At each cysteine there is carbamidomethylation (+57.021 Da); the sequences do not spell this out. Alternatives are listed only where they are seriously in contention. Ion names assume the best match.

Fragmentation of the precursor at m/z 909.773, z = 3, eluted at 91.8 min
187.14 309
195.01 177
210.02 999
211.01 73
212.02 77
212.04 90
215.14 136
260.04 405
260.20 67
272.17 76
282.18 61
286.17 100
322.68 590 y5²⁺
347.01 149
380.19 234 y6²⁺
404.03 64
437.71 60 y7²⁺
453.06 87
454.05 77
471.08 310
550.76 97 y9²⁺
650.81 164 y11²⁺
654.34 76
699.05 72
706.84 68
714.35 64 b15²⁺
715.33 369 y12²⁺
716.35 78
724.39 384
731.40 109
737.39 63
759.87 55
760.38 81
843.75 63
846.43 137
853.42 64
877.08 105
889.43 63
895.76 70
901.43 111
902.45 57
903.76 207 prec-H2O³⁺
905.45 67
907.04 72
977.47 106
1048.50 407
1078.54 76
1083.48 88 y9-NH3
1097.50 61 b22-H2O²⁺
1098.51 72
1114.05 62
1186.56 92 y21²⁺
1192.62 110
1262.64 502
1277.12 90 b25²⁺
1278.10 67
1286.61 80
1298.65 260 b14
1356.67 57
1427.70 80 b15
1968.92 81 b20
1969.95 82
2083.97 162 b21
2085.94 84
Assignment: VGAGAGAAPFREVDEISPEDDQRANR
Match probability: 0.90
Molecular formula: C113H179N37O42 | Cleavages seen: 8 of 25 | Residues whose order the peaks leave open: V1-A5, G6-D14, I16-S17, P18-E19, Q22-N25

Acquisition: Organisms in this study: Homo sapiens and Mus musculus. Proteins were cut into peptides with trypsin. Data were collected on Q Exactive.